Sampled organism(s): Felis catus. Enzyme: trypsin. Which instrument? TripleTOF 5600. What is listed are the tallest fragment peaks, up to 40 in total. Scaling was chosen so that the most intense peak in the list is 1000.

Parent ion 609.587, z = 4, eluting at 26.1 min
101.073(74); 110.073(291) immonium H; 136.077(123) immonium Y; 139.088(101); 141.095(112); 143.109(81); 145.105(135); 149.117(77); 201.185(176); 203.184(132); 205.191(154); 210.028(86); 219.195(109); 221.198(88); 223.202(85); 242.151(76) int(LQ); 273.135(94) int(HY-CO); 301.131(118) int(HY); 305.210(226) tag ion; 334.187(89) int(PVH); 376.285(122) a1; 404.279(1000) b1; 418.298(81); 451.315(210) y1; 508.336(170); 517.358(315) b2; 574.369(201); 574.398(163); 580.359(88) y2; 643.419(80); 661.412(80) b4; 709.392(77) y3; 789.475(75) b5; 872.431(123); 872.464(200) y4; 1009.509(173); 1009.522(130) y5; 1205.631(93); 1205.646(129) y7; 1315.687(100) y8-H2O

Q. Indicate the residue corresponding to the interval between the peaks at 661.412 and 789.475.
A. A gap of 128.063 fits glutamine (Q), residue mass 128.059.

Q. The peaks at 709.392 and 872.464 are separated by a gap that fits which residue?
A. Here the gap is 163.072, a match for tyrosine (Y) with its residue mass of 163.063.

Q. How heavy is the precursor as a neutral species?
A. Computed: 2434.319 Da. Method: (m/z − 1.00728) × 4.

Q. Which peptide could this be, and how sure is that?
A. [iTRAQ8plex]-VLGSQEALQPVHYEEK[iTRAQ8plex] [99%]